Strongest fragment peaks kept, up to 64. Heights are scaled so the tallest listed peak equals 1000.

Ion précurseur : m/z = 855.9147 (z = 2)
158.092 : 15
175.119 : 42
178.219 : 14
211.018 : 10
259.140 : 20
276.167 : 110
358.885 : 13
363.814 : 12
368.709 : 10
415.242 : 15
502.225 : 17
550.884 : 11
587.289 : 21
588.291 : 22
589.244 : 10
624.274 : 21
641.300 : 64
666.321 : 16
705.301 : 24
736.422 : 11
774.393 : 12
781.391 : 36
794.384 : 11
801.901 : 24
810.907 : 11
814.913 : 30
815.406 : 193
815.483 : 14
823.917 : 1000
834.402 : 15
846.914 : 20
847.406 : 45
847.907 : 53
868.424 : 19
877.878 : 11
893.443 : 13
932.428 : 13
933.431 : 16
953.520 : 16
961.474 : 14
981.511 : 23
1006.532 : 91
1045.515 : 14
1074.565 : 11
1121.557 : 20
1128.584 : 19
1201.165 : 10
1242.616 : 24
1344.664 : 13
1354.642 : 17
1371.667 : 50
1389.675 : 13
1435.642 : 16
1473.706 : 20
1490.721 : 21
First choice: RTGQM[+15.9949]DINIFNETR
Estimated confidence: almost certain
Monoisotopic mass: 1709.8155 Da
Error: -0.4 ppm
Explained intensity: 73%
Taxon: Flavobacterium johnsoniae
Observed mass: 1709.815 Da
Assigned peaks:
175.119 → y1
276.167 → y2
666.321 → y5
893.443 → y7
1006.532 → y8
1121.557 → y9
705.301 → b6
932.428 → b8
1045.515 → b9
158.092 → y1-NH3
259.140 → y2-NH3
502.225 → y4-NH3
1389.675 → y12-CH4SO
1490.721 → y13-CH4SO
641.300 → b6-CH4SO
868.424 → b8-CH4SO
981.511 → b9-CH4SO
1128.584 → b10-CH4SO
1242.616 → b11-CH4SO
1371.667 → b12-CH4SO
823.917 → precursor-CH4SO^2
846.914 → precursor-H2O^2
847.406 → precursor-NH3^2
847.907 → precursor-NH3^2+i

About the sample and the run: Organism(s): Flavobacterium johnsoniae UW101. Experimental condition: strain: UW101; extract: SDS-PAGE gel bands, trypsin digest. The proteins underwent trypsin digestion. The instrument was Orbitrap Fusion Lumos.